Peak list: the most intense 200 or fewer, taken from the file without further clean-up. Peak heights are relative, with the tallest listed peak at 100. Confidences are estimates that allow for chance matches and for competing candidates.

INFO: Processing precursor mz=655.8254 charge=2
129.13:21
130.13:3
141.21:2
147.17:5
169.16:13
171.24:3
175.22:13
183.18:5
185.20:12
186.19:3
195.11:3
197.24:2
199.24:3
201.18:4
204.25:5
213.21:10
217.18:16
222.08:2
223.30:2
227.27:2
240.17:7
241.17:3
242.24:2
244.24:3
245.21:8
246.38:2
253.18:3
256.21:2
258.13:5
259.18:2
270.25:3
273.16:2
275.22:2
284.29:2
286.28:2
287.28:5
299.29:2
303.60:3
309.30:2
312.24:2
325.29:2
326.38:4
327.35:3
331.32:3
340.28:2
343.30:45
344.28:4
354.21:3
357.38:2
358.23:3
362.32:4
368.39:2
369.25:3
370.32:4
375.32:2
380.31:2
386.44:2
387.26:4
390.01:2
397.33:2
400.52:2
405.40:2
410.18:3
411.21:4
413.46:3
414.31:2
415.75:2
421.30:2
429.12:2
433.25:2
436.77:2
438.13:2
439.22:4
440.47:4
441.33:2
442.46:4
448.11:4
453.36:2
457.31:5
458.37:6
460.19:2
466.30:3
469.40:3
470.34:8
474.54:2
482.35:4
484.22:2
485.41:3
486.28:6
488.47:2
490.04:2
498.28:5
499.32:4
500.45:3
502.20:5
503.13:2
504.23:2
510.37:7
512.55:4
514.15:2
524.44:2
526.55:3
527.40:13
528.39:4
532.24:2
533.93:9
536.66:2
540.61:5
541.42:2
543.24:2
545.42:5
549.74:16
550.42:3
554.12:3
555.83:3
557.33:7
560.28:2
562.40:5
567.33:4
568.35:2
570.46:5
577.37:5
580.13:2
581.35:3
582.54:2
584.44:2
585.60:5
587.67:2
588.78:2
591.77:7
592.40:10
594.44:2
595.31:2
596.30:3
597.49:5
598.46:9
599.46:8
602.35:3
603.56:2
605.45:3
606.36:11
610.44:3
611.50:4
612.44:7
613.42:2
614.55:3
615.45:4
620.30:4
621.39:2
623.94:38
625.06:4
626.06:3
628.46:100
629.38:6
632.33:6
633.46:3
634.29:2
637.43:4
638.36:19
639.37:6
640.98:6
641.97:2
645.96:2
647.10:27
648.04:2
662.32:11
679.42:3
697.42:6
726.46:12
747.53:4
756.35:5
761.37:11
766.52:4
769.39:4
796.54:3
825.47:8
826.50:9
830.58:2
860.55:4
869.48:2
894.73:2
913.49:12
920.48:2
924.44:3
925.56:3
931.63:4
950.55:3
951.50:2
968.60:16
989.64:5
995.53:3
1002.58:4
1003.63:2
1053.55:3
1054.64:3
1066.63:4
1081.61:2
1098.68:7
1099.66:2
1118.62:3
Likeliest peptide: VLGQSGHSSDPAR (0.99)
Modifications: none
Calculated monoisotopic mass: 1309.6375 Da
Precursor error: -0.9 ppm
Share of listed intensity explained: 23%
Bonds covered: 11 of 12
Measured neutral mass: 1309.636 Da
Residues whose order the peaks leave open: P11-A12
Annotation: 175.22 y1, 185.20 a2, 213.21 b2, 270.25 b3, 343.30 y3, 370.32 a4, 380.31 b4-H2O, 458.37 y4, 485.41 b5, 527.40 y5-H2O, 545.42 y5, 549.74 y11^2, 606.36 y12^2, 647.10 prec-H2O^2, 662.32 b7-NH3, 679.42 b7, 766.52 b8, 769.39 y7, 826.50 y8, 913.49 y9, 950.55 b10-H2O, 968.60 b10, 1118.62 b12-H2O

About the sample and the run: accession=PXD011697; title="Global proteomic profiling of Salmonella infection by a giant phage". The sample derives from Salmonella phage SPN3US. The digesting enzyme was trypsin. Spectrometer: Orbitrap Fusion Lumos. Fragment m/z values are accurate only to about 0.5.